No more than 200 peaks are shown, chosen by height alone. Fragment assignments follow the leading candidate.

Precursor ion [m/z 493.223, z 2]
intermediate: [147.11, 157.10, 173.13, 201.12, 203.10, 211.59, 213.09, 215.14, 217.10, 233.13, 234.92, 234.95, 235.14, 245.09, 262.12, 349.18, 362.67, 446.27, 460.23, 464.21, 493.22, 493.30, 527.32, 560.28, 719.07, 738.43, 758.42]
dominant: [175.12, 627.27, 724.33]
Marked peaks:
ion	m/z
y1	175.12
y3	349.18
y4	464.21
y5	627.27
y6	724.33
y6++	362.67
b2	262.12
b2-NH3	245.09
p++	493.22
Call: FNPYDSSR [99%]
From protein: Msx2-interacting protein (SPEN, Q96T58) | Residues: 1309-1316

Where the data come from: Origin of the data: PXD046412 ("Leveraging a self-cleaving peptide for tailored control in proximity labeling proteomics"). The sample material stems from Homo sapiens. Sample details: material: cells; extract: streptavidin pull-down of biotinylated proteins. The sample was digested using trypsin. What were the spectra measured on? Q Exactive HF. The peak lists were processed by MaxQuant, which moves fragments of known charge to their 1+ m/z.